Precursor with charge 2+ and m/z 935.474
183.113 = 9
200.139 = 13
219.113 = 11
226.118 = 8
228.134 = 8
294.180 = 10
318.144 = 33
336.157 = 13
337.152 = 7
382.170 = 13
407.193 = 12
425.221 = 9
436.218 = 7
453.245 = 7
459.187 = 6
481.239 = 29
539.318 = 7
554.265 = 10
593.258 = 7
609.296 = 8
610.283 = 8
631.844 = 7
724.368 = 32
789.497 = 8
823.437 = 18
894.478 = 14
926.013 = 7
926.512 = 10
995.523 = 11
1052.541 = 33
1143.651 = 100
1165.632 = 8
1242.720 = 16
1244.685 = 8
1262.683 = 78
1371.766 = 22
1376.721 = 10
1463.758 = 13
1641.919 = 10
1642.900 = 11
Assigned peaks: 294.180 -> y2 +FK | 425.221 -> y3 +M | 554.265 -> y4 +E | 724.368 -> y6 +GL | 823.437 -> y7 +V | 894.478 -> y8 +A | 995.523 -> y9 +T | 1052.541 -> y10 +G | 1165.632 -> y11 +L | 1262.683 -> y12 +P | 631.844 -> y12++ | 1376.721 -> y13 +N | 1463.758 -> y14 +S | 336.157 -> b3 +STF | 407.193 -> b4 +A | 1244.685 -> y12-H2O | 318.144 -> b3-H2O | 219.113 -> FA internal | 228.134 -> AVG internal | 539.318 -> PLGTAV internal
Best candidate: STFASNPLGTAVGLEMFK
Confidence in the match: very high, 99%
Modified residues: none
Formula: C84H132N20O26S
Calculated mass: 1868.9342 Da
Bonds covered: 13 of 17
Observed mass: 1868.933 Da
Cleavage: one end was not made by the enzyme
Stretches of unproven order: S1-F3, G13-L14, F17-K18

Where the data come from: For digestion, trypsin was used. What were the spectra measured on? Q Exactive.